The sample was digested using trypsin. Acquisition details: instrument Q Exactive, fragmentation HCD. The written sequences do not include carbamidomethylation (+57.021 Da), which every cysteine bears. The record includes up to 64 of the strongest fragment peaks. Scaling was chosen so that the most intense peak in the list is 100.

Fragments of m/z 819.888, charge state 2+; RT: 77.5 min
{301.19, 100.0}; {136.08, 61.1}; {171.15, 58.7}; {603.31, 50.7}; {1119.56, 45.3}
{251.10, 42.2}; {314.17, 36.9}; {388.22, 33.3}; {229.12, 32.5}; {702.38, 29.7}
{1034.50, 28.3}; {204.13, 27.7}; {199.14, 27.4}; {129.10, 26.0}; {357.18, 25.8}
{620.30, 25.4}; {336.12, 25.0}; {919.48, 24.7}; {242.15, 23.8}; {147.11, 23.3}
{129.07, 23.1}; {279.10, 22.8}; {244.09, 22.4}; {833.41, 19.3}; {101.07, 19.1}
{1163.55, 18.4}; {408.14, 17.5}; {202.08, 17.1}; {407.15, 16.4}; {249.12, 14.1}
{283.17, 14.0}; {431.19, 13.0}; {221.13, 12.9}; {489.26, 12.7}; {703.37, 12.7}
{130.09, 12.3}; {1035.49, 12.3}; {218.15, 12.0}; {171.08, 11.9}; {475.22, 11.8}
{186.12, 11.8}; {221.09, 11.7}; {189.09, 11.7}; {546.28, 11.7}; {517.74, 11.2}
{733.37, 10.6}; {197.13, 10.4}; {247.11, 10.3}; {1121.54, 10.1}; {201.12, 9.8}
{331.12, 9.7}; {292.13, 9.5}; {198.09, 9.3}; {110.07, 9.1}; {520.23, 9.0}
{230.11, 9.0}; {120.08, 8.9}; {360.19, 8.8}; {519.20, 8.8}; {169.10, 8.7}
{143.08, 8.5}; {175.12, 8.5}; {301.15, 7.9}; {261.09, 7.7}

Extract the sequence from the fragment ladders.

Neutral precursor mass: 1637.761 Da, from m/z 819.888 at charge 2+.

y ions in order from the C-terminus, measured from water plus a proton (19.018):
y1 147.11: +128.09 = K
y2 204.13: +57.02 = G
y3 301.19: +97.06 = P
y4 388.22: +87.03 = S
y5 489.26: +101.04 = T
y6 546.28: +57.02 = G
y7 603.31: +57.03 = G
y8 702.38: +99.07 = V
y9 833.41: +131.03 = M
y 1119.56: +286.15 = residues not identified by this step
Beyond the last y ion, up to the whole peptide (MH+): 519.21 = residues not identified by this step

b series (read from the N-terminus; start 1.007, a proton):
b 129.07: +128.06 = tentatively Q, or A + G, order unknown
b 242.15: +113.08 = L/I
b 357.18: +115.03 = D
b 520.23: +163.05 = Y

Partial sequence: (128.06 Da)LDY(286.15 Da)MVGGTSPGK. L is written for L/I.

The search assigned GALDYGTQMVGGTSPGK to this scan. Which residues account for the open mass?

- GA: calculated 128.059, observed 128.06
- GTQ: calculated 286.128, observed 286.15
Whole peptide: calculated 1637.772 Da, measured 1637.761.

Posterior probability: 99%
Fragment ions:
| m/z | ion |
|---|---|
| 101.07 | a(2) |
| 129.07 | b(2) |
| 129.10 | y(1)-H2O |
| 130.09 | y(1)-NH3 |
| 136.08 | Y immonium |
| 147.11 | y(1) |
| 171.08 | TS-H2O internal |
| 186.12 | y(2)-H2O |
| 189.09 | TS internal |
| 201.12 | LD-CO internal |
| 204.13 | y(2) |
| 221.09 | YG internal |
| 229.12 | LD internal |
| 230.11 | TQ internal |
| 242.15 | b(3) |
| 251.10 | DY-CO internal |
| 279.10 | DY internal |
| 283.17 | y(3)-H2O |
| 301.19 | y(3) |
| 336.12 | DYG internal |
| 357.18 | b(4) |
| 388.22 | y(4) |
| 489.26 | y(5) |
| 520.23 | b(5) |
| 546.28 | y(6) |
| 603.31 | y(7) |
| 702.38 | y(8) |
| 833.41 | y(9) |
| 1119.56 | y(12) |